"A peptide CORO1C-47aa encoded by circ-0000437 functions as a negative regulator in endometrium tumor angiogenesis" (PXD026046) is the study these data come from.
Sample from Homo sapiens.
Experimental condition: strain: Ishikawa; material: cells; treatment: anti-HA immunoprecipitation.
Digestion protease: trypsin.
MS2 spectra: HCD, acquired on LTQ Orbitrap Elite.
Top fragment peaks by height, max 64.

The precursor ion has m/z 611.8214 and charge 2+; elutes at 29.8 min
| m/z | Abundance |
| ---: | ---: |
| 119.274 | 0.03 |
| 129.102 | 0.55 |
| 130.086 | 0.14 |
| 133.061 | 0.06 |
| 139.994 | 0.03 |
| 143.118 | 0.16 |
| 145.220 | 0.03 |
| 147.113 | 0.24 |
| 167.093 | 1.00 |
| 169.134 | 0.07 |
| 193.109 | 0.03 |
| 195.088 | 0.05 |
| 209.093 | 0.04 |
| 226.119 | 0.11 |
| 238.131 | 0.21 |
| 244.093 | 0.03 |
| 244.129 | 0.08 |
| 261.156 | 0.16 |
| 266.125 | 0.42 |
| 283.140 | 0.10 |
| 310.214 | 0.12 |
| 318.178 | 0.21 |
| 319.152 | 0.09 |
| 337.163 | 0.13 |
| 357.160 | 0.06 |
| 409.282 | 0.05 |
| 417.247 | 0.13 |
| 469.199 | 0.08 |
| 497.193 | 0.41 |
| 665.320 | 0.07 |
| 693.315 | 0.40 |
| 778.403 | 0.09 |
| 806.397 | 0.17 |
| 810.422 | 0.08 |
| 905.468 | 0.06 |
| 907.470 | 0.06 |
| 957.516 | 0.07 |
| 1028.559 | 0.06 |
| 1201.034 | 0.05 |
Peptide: (cam)-HAAC(cam)PVLVGNK
Estimated probability: 0.80
Runners-up: H(cam)AAC(cam)PVLVGNK, 0.10
The site of the modification is ambiguous.
From protein: Prolyl 4-hydroxylase subunit alpha-1 (P4HA1, P13674) | Residues: 500-510 | Precursor neutral mass: 1221.628 Da
Explained peaks for the first candidate: 147.113 [y1]; 261.156 [y2]; 318.178 [y3]; 417.247 [y4]; 957.516 [y9]; 1028.559 [y10]; 195.088 [b1]; 266.125 [b2]; 337.163 [b3]; 497.193 [b4]; 693.315 [b6]; 806.397 [b7]; 905.468 [b8]; 129.102 [y1-18]; 130.086 [y1-17]; 244.129 [y2-17]; 319.152 [b3-18]; 167.093 [a1]; 238.131 [a2]; 469.199 [a4]; 665.320 [a6]; 778.403 [a7]; 310.214 [int(PVL)]; 357.160 [int(C(cam)PV)]; 409.282 [int(PVLV)]